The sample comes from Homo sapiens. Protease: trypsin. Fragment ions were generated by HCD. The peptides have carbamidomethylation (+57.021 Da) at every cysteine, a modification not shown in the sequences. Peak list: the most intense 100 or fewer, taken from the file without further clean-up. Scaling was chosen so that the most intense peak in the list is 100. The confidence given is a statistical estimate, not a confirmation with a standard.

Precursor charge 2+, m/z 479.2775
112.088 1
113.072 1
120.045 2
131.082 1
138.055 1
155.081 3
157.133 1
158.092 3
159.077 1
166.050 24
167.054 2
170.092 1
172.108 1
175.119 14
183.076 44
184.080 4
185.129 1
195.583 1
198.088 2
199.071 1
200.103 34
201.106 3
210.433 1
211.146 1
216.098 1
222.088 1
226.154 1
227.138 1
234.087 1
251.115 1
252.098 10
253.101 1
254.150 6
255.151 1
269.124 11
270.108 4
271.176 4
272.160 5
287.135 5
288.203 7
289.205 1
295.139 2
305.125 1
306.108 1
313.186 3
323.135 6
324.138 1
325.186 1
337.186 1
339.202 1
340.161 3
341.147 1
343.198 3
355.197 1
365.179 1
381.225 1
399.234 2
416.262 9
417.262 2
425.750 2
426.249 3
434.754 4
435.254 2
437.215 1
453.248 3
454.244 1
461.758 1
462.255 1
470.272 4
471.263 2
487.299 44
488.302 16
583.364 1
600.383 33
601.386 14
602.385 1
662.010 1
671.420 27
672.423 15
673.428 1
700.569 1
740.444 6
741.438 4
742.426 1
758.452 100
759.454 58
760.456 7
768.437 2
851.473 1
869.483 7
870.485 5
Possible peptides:
- AQSALAQLR: near certain
Chemical formula: C40H72N14O13
Monoisotopic mass: 956.5403 Da
Mass error: +0.1 ppm
Matched intensity: 85%
Backbone bonds with an ion: 7 of 8
Protein match: 2-amino-3-ketobutyrate coenzyme A ligase, mitochondrial (GCAT, O75600)
Protein positions: 20-28
Organism: Homo sapiens
Order not fixed by the main ion series: A1-Q2
Assigned peaks: 112.088 -> imm(R-NH3), 131.082 -> int(SA-CO), 157.133 -> int(AL-CO), 158.092 -> y1-NH3, 159.077 -> int(SA), 172.108 -> a2, 175.119 -> y1, 183.076 -> b2-NH3, 184.080 -> b2-NH3 M+1, 185.129 -> int(AL), 198.088 -> int(QS-H2O), 200.103 -> b2, 201.106 -> b2 M+1, 216.098 -> int(QS), 254.150 -> int(SAL-H2O), 255.151 -> int(SAL-H2O) M+1, 269.124 -> b3-H2O, 270.108 -> b3-NH3, 271.176 -> y2-NH3, 272.160 -> int(SAL), 287.135 -> b3, 288.203 -> y2, 289.205 -> y2 M+1, 313.186 -> int(LAQ), 340.161 -> b4-H2O, 341.147 -> b4-NH3, 343.198 -> int(SALA), 399.234 -> y3-NH3, 416.262 -> y3, 417.262 -> y3 M+1, 434.754 -> y8-H2O^2+, 435.254 -> y8-H2O^2+ M+1, 453.248 -> b5-H2O, 470.272 -> prec-H2O^2+, 487.299 -> y4, 488.302 -> y4 M+1, 600.383 -> y5, 601.386 -> y5 M+1, 602.385 -> y5 M+2, 671.420 -> y6, 672.423 -> y6 M+1, 673.428 -> y6 M+2, 740.444 -> y7-H2O, 758.452 -> y7, 759.454 -> y7 M+1, 760.456 -> y7 M+2, 869.483 -> y8-NH3, 870.485 -> y8-NH3 M+1